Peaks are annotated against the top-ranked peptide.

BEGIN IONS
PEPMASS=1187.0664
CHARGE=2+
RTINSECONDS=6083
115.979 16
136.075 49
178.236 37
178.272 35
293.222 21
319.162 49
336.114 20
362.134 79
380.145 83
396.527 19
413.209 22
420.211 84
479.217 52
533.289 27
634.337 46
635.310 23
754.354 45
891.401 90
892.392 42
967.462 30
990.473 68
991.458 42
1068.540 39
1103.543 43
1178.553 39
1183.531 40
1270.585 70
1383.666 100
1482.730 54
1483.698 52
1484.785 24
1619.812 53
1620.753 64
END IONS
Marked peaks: 319.16 y3, 420.21 y4, 533.29 y5, 634.34 y6, 967.46 y9, 1068.54 y10, 1183.53 y11, 1270.59 y12, 1383.67 y13, 1482.73 y14, 1619.81 y15, 380.15 b3, 479.22 b4, 754.35 b6, 891.40 b7, 990.47 b8, 1103.54 b9, 362.13 b3-18, 1178.55 parent-17^2, 136.08 Imm-Y
Candidate sequences:
  DTYVQFHVLSDTGFETLTGDK | confident, 99%
PTMs: none | Molecular formula: C106H157N25O37 | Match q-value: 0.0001 | Order not fixed by the main ion series: D1-Y3, Q5-F6, G13-E15, G19-K21

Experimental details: Digestion of the proteins employed trypsin. Ions fragmented via HCD.